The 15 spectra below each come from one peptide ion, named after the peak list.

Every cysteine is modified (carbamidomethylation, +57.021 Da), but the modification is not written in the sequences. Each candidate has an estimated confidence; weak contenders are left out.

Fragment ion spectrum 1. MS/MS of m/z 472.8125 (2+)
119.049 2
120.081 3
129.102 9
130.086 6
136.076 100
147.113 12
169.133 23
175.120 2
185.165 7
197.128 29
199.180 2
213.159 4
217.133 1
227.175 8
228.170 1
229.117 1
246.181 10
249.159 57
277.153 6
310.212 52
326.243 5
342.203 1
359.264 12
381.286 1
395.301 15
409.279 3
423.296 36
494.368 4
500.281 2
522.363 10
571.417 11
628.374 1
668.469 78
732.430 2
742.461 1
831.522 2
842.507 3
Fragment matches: y(1)-18 129.10 | y(1)-17 130.09 | imm. Y 136.08 | y(1) 147.11 | internal PV-28 169.13 | internal VL-28 185.17 | internal PV 197.13 | internal LL-28 199.18 | internal VL 213.16 | internal LL 227.18 | y(2)-18 228.17 | y(2) 246.18 | a(2) 249.16 | b(2) 277.15 | internal PVL 310.21 | internal VLL 326.24 | y(3) 359.26 | internal PVLL 423.30 | internal PVLLV 522.36 | y(5) 571.42 | y(6) 668.47
Candidate sequences:
1) LYPVLLVK: very strong
Molecular formula: C48H81N9O10; Precursor error: -0.2 ppm; Residues whose order the peaks leave open: L1-Y2, V4-L5

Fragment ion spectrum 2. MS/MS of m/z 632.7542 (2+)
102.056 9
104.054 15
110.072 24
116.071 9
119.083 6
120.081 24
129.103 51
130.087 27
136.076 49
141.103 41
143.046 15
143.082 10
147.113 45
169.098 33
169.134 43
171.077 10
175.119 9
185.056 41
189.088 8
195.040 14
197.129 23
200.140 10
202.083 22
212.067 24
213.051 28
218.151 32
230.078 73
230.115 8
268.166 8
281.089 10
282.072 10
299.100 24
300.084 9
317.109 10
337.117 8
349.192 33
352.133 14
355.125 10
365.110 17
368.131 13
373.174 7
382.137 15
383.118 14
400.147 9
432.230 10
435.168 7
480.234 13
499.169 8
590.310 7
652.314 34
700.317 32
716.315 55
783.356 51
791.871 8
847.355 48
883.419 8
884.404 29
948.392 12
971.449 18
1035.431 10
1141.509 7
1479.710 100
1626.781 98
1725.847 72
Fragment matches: imm. M 104.05 | y(1)-18 129.10 | y(1)-17 130.09 | imm. Y 136.08 | y(1) 147.11 | y(2)-18 200.14 | a(2) 202.08 | b(2)-18 212.07 | b(2)-17 213.05 | y(2) 218.15 | b(2) 230.08 | b(3)-18 299.10 | b(3)-17 300.08 | b(3) 317.11 | y(3) 349.19 | internal GYM 352.13 | internal M[Oxidation]GY 368.13 | b(4)-18 400.15 | y(4) 480.23 | internal M[Oxidation]GYM 499.17 | y(6) 700.32 | y(7)-64 783.36 | y(7) 847.36 | y(8)-64 884.40 | y(8) 948.39 | y(9) 1035.43
Candidate sequences:
1) DNSTM[Oxidation]GYMMAK: strong
2) DNSTMGYM[Oxidation]MAK: very weak
Positional isomers that this scan does not fully resolve.
Molecular formula: C50H81N13O19S3; Precursor error: +0.4 ppm; Residues whose order the peaks leave open: D1-N2, G6-Y7

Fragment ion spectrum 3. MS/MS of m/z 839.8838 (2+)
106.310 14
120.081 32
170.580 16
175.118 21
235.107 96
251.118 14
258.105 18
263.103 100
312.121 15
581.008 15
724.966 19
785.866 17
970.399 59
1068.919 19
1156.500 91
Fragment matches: imm. F 120.08 | y(1) 175.12 | a(2) 235.11 | b(2) 263.10 | y(7) 970.40 | y(9) 1156.50
Candidate sequences:
1) DFLFSVMFEQMER: strong
Molecular formula: C76H111N17O22S2; Precursor error: -0.0 ppm; Residues whose order the peaks leave open: D1-F2, L3-F4, S5-V6, M7-E12

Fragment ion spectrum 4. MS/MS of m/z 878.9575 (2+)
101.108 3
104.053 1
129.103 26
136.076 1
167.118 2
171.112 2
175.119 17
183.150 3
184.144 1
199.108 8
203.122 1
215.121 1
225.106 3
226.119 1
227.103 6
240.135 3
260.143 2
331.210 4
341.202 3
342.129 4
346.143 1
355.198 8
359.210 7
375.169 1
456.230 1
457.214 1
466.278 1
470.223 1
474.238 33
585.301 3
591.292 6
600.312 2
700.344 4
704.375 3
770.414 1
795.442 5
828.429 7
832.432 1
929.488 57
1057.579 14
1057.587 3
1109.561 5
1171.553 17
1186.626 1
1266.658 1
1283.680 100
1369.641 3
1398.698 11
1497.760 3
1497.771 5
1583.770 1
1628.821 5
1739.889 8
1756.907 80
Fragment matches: a(1) 101.11 | imm. M 104.05 | internal LG 171.11 | y(1) 175.12 | internal PE-28 199.11 | internal PQ 226.12 | internal PE 227.10 | b(2) 260.14 | b(3)-18 341.20 | internal DPE 342.13 | internal MVD 346.14 | internal PEK 355.20 | b(3) 359.21 | b(4)-18 456.23 | b(4)-17 457.21 | internal DPEK 470.22 | b(4) 474.24 | y(10)-17^2+ 585.30 | y(5) 591.29 | y(6) 704.38 | b(7) 828.43 | y(7) 832.43 | y(8) 929.49 | y(9) 1057.58 | y(10) 1186.63 | y(11)-17 1266.66 | y(11) 1283.68 | y(12) 1398.70 | y(13) 1497.77 | y(14) 1628.82 | precursor 1756.91
Candidate sequences:
1) KMVDPEKPQLGMIDR: very strong
Molecular formula: C75H129N21O23S2; Precursor error: -0.4 ppm; Residues whose order the peaks leave open: G11-D14

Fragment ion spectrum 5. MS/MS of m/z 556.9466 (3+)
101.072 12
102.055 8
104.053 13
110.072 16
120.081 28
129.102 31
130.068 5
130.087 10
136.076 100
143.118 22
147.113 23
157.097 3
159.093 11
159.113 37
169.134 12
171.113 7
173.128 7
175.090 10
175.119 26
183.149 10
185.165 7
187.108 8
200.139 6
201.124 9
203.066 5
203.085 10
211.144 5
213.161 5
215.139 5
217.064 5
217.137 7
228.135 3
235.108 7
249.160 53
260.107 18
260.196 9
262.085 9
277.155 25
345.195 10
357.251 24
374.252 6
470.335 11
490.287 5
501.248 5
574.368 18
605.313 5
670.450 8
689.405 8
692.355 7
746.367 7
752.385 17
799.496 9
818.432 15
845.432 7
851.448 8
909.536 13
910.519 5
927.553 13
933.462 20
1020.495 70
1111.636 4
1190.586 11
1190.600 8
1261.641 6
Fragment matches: imm. E 102.06 | imm. M 104.05 | imm. Y 136.08 | internal GI-28 143.12 | internal GI 171.11 | internal IS-28 173.13 | internal MA-28 175.09 | y(1) 175.12 | internal AK 200.14 | internal IS 201.12 | internal SD 203.07 | internal MA 203.09 | a(2) 249.16 | internal MAG 260.11 | b(2) 277.16 | y(3) 374.25 | y(5) 574.37 | y(7) 818.43 | y(8) 933.46 | y(9) 1020.50 | y(11) 1190.60 | y(12) 1261.64
Candidate sequences:
1) YLMAGISDEDSLAKR: very strong
Molecular formula: C71H117N19O25S; Precursor error: -0.5 ppm; Residues whose order the peaks leave open: Y1-L2, G5-I6, E9-D10, S11-L12, A13-K14

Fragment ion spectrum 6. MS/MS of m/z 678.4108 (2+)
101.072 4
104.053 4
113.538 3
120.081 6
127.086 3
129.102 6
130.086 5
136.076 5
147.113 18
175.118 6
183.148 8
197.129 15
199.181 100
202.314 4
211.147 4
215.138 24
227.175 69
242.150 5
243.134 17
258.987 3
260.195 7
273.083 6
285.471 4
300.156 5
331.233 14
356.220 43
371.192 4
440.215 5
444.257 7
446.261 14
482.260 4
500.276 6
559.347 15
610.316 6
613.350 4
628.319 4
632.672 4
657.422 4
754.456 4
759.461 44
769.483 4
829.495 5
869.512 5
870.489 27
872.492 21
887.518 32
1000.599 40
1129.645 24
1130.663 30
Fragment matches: imm. Q 101.07 | y(1)-18 129.10 | y(1)-17 130.09 | y(1) 147.11 | a(2) 199.18 | internal LE-28 215.14 | b(2) 227.18 | internal IQ 242.15 | internal LE 243.13 | y(2) 260.20 | internal LDA 300.16 | y(3) 331.23 | b(3) 356.22 | internal EIQ 371.19 | y(8)^2+ 444.26 | y(4) 446.26 | y(5) 559.35 | y(11)-17^2+ 613.35 | y(7) 759.46 | y(8)-18 869.51 | y(8)-17 870.49 | y(8) 887.52 | y(9) 1000.60 | y(10) 1129.65
Candidate sequences:
1) LLEIQSLLDAIK: very strong
Molecular formula: C62H110N14O19; Precursor error: -0.1 ppm; Residues whose order the peaks leave open: S6-L7

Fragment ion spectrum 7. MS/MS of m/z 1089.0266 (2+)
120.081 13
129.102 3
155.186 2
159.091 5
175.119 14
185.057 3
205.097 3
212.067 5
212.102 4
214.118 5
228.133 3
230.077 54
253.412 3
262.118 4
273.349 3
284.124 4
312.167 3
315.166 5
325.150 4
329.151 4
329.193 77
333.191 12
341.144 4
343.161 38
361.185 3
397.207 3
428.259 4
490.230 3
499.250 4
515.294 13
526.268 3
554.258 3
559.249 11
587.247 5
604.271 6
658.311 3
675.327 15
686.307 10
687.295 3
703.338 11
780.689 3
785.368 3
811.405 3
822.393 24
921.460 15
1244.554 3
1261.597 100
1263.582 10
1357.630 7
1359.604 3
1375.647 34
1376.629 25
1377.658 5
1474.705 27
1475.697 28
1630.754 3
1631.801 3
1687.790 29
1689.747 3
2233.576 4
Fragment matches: imm. F 120.08 | y(1) 175.12 | internal FG 205.10 | b(2)-18 212.07 | internal NP 212.10 | internal VN 214.12 | internal NL 228.13 | b(2) 230.08 | internal FGG 262.12 | y(3)-17 312.17 | a(3) 315.17 | b(3)-18 325.15 | y(3) 329.19 | internal PNE 341.14 | b(3) 343.16 | internal FGGV 361.19 | y(4) 428.26 | b(4) 490.23 | y(5) 515.29 | b(6)-17 587.25 | b(6) 604.27 | y(6) 675.33 | b(7)-17 686.31 | b(7) 703.34 | y(7) 822.39 | y(8) 921.46 | y(11) 1261.60 | y(12)-18 1357.63 | y(12) 1375.65 | y(13) 1474.71 | y(13) isotope 1475.70
Candidate sequences:
1) DNLFGGVVNPNEVFCSVPGR: very strong
Molecular formula: C95H145N27O30S; Precursor error: +0.7 ppm; Residues whose order the peaks leave open: D1-N2, P10-E12, P18-G19

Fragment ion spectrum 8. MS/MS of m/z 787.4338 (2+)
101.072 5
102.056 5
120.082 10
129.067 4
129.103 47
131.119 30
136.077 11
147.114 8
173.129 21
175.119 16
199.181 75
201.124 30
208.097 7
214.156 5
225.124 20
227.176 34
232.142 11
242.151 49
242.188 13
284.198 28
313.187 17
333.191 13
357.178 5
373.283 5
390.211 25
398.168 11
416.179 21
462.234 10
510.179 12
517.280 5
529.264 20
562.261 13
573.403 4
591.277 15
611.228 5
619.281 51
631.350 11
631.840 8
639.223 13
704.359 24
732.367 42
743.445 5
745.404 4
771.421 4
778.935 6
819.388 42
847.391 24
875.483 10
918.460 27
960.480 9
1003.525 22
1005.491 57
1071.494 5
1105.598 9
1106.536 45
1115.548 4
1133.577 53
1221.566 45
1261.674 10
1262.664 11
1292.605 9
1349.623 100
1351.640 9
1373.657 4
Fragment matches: imm. E 102.06 | a(2) 173.13 | y(1) 175.12 | b(2) 201.12 | y(4) 517.28 | y(6) 743.45 | precursor-17^2+ 778.94 | y(8) 1003.53 | y(9)-17 1115.55
Candidate sequences:
1) SIIKEEMLLEVNR: strong
Molecular formula: C68H120N18O22S; Precursor error: -0.9 ppm; Residues whose order the peaks leave open: S1-I2, I3-E5, E6-M7, E10-N12

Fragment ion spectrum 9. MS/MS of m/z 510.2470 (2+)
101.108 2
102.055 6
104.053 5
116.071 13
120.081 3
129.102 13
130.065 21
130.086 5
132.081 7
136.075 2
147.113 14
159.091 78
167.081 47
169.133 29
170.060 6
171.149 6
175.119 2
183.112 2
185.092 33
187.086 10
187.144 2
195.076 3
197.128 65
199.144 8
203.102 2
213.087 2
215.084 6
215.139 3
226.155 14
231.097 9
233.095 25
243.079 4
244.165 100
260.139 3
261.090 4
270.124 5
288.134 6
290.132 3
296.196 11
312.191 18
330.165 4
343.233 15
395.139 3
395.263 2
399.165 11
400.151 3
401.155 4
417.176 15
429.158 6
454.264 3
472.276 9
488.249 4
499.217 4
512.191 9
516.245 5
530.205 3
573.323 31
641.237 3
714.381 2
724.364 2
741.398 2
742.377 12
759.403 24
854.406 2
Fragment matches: imm. K 101.11 | a(1) 102.06 | imm. M 104.05 | y(1)-18 129.10 | y(1)-17 130.09 | y(1) 147.11 | imm. W 159.09 | internal VP-28 169.13 | internal VP 197.13 | internal TE-28 203.10 | internal TE-18 213.09 | y(2)-18 226.16 | internal TE 231.10 | a(2) 233.10 | b(2)-18 243.08 | y(2) 244.17 | internal WT-28 260.14 | b(2) 261.09 | internal WT-18 270.12 | internal WT 288.13 | internal TEV 330.17 | y(3) 343.23 | internal WTE-18 399.17 | internal WTE 417.18 | b(3)-18 429.16 | y(4)-18 454.26 | y(4) 472.28 | internal WTEV 516.25 | b(4)-18 530.21 | y(5) 573.32 | y(6)-18 741.40 | y(6)-17 742.38 | y(6) 759.40
Candidate sequences:
1) EMWTEVPK: very strong
Molecular formula: C46H70N10O14S; Precursor error: +0.1 ppm; Residues whose order the peaks leave open: E1-M2

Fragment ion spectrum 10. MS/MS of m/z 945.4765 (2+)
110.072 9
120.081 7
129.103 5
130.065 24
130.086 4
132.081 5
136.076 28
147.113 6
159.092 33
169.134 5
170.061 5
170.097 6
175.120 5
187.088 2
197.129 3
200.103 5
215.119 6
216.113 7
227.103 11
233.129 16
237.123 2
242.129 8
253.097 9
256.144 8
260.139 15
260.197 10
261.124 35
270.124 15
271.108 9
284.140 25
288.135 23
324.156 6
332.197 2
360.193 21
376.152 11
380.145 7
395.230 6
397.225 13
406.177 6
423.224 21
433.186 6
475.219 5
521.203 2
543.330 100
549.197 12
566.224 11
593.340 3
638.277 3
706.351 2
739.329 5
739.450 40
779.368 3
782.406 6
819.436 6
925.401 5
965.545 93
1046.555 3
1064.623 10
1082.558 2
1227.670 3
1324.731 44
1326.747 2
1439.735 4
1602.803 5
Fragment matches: y(1)-18 129.10 | y(1)-17 130.09 | imm. Y 136.08 | y(1) 147.11 | imm. W 159.09 | internal VP-28 169.13 | internal VP 197.13 | internal PE 227.10 | internal PY-28 233.13 | internal PW-28 256.14 | a(2) 260.14 | y(2) 260.20 | internal PY 261.12 | b(2)-18 270.12 | internal PW 284.14 | b(2) 288.14 | internal PEP 324.16 | internal PYV 360.19 | internal YDP 376.15 | internal TYD 380.15 | internal PWL 397.23 | internal VPEP 423.22 | b(3)-18 433.19 | internal DPYV 475.22 | y(4) 543.33 | b(4) 566.22 | internal PVPWL 593.34 | internal PEPVPW 706.35 | y(6) 739.45 | b(7) 925.40 | y(8) 965.55 | y(9) 1064.62 | y(10) 1227.67 | y(11) 1324.73 | y(12) 1439.74 | y(13) 1602.80
Candidate sequences:
1) WTYDPYVPEPVPWLK: very strong
Molecular formula: C95H128N18O23; Precursor error: -0.8 ppm; Residues whose order the peaks leave open: W1-T2, P8-E9, P10-V11, P12-W13

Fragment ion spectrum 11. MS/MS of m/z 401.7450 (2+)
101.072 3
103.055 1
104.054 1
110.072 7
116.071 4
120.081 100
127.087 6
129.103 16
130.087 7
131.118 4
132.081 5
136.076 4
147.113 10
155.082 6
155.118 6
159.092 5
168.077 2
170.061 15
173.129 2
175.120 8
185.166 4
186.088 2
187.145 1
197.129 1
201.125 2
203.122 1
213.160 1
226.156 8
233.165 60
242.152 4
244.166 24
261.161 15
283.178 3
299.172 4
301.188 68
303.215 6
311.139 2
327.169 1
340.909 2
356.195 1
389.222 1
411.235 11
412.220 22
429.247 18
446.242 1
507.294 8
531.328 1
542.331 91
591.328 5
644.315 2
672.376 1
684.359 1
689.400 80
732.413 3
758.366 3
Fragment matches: imm. Q 101.07 | imm. F 120.08 | internal GP-28 127.09 | y(1)-18 129.10 | y(1)-17 130.09 | y(1) 147.11 | internal GP 155.08 | internal QG 186.09 | y(2)-18 226.16 | a(2) 233.17 | internal LQ 242.15 | y(2) 244.17 | b(2) 261.16 | y(3)-18 283.18 | internal LQG 299.17 | y(3) 301.19 | internal FLQ 389.22 | y(4)-18 411.24 | y(4)-17 412.22 | y(4) 429.25 | internal FLQG 446.24 | y(5) 542.33 | y(6)-17 672.38 | y(6) 689.40
Candidate sequences:
1) LFLQGPK: very strong
Molecular formula: C39H63N9O9; Precursor error: +0.7 ppm; Residues whose order the peaks leave open: none

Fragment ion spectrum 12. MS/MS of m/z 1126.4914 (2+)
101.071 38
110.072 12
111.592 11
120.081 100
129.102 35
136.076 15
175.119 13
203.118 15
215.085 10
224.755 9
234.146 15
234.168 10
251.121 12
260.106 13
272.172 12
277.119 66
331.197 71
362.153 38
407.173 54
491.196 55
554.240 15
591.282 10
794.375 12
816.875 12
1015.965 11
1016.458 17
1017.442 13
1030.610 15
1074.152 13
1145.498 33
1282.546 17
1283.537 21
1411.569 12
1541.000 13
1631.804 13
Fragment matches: imm. Q 101.07 | imm. H 110.07 | imm. F 120.08 | imm. Y 136.08 | y(1) 175.12 | a(2) 251.12 | y(2) 272.17 | b(3) 407.17 | b(4) 554.24 | y(8) 1016.46 | y(9) 1145.50 | y(10) 1282.55 | y(11) 1411.57
Candidate sequences:
1) FMQFSSLEHEGEYYMTPR: strong
Molecular formula: C101H142N24O31S2; Precursor error: -1.4 ppm; Residues whose order the peaks leave open: F1-Q3, S5-L7, G11-T16

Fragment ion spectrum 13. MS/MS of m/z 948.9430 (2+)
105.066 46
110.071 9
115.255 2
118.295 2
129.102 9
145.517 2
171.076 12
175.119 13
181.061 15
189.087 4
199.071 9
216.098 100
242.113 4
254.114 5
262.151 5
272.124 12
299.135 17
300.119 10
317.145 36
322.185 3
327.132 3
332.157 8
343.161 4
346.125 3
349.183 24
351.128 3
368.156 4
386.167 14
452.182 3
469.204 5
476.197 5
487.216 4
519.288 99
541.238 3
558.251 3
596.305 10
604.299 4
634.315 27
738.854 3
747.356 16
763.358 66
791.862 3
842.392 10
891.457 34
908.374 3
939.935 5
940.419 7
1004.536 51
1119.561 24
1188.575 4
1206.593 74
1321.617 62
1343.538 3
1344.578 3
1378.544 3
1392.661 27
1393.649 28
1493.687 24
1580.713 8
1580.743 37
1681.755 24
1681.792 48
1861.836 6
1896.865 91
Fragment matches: internal TS-18 171.08 | y(1) 175.12 | internal TS 189.09 | b(2)-17 199.07 | b(2) 216.10 | y(2) 262.15 | b(3)-18 299.14 | b(3)-17 300.12 | b(3) 317.15 | y(3)-17 332.16 | y(3) 349.18 | b(4)-18 386.17 | b(5)-18 487.22 | y(5) 519.29 | b(6)-18 558.25 | y(6) 634.32 | y(14)^2+ 747.36 | y(7) 763.36 | y(8) 891.46 | precursor-18^2+ 939.94 | y(9) 1004.54 | y(10) 1119.56 | y(11)-18 1188.58 | y(11) 1206.59 | y(12) 1321.62 | y(13) 1392.66 | y(15) 1580.74 | y(16) 1681.79
Candidate sequences:
1) SQTSTADSDLKEDGISSR: very strong
Molecular formula: C74H125N23O35; Precursor error: +0.3 ppm; Residues whose order the peaks leave open: S1-Q2, G14-I15

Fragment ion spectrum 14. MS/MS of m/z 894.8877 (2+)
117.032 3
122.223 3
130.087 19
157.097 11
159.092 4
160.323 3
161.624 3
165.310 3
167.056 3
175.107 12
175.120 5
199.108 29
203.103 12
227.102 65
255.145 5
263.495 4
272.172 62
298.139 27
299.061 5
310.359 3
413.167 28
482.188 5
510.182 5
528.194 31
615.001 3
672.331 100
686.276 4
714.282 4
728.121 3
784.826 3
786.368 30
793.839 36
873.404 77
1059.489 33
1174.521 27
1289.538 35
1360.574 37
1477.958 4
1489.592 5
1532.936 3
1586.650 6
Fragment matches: imm. W 159.09 | a(2) 175.11 | y(1) 175.12 | internal TP 199.11 | b(2) 203.10 | internal PE 227.10 | y(2)-17 255.15 | y(2) 272.17 | internal PEA 298.14 | internal PEAD 413.17 | internal PEADD 528.19 | y(6) 672.33 | y(14)-18^2+ 784.83 | y(7) 786.37 | y(14)^2+ 793.84 | y(8) 873.40 | y(9) 1059.49 | y(10) 1174.52 | y(11) 1289.54 | y(12) 1360.57
Candidate sequences:
1) TTPEADDWSNPSSEPR: very strong
Molecular formula: C74H109N21O31; Precursor error: +0.6 ppm; Residues whose order the peaks leave open: P3-E4, P11-E14

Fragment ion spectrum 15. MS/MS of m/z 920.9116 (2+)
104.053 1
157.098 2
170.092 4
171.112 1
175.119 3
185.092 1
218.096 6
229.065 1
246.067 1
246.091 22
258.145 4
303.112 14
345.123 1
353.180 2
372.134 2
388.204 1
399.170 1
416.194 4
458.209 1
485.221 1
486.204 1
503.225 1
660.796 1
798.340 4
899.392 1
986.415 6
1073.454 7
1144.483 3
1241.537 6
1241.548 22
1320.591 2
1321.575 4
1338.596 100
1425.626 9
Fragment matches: imm. M 104.05 | internal SP-28 157.10 | internal GL 171.11 | y(1) 175.12 | internal SP 185.09 | a(2) 218.10 | b(2)-17 229.07 | b(2) 246.09 | internal GLS 258.15 | b(3) 303.11 | internal SPPA 353.18 | a(4) 388.20 | b(4)-17 399.17 | b(4) 416.19 | b(5)-18 485.22 | b(5)-17 486.20 | b(5) 503.23 | y(13)-18^2+ 660.80 | y(7) 798.34 | y(8) 899.39 | y(9) 986.42 | y(10) 1073.45 | y(11) 1144.48 | y(12) 1241.55 | y(13)-18 1320.59 | y(13)-17 1321.58 | y(13) 1338.60 | y(14) 1425.63
Candidate sequences:
1) NMGLSPPASSTSTSSTCR: very strong
Molecular formula: C71H121N23O30S2; Precursor error: -0.3 ppm; Residues whose order the peaks leave open: N1-M2, S12-C17

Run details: The sample under study is from Homo sapiens. Affinity-based chemoproteomics was used to find protein targets of the G9a/GLP inhibitor UNC0638 and its inactive control UNC0737. A biotinylated UNC0638 analogue on streptavidin beads enriched binders from MCF7 or PBMC lysates pre-incubated with DMSO, UNC0638 or UNC0737 as competitors. The proteins were cleaved with trypsin. For these measurements the instrument was Q Exactive. Fragments with a clear isotope pattern were recalculated as singly charged ions.